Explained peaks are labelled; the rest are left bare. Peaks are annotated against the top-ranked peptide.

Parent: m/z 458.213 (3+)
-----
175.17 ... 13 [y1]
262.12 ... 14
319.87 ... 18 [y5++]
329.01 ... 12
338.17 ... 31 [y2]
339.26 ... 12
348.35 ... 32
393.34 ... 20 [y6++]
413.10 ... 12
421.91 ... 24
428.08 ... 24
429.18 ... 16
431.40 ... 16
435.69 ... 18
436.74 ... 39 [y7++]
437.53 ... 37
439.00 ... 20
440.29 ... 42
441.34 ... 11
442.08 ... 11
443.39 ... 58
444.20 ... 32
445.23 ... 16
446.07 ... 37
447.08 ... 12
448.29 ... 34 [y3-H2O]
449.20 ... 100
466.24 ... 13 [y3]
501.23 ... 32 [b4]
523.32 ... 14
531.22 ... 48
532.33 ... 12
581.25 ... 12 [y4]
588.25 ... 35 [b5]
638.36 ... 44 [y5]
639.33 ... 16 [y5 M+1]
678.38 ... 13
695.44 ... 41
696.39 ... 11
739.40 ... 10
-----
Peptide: [Carbamidomethyl]-RGDDSFGDKYR (confidence 0.35); RGDD[Carbamidomethyl]SFGDKYR (confidence 0.25); RGDDSFGDK[Carbamidomethyl]YR (confidence 0.15); RGDDSFGD[Carbamidomethyl]KYR (confidence 0.10)
Precursor neutral mass: 1371.617 Da

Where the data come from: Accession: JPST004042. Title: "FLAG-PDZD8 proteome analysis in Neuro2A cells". Species of origin: Mus musculus. Recorded for this sample: strain: Neuro2A; material: cells; extract: anti-FLAG immunoprecipitate, SDS-PAGE separated. Enzymatic digestion was performed using trypsin. Instrument = LTQ Orbitrap. Expect fragment mass errors of up to 0.5 m/z.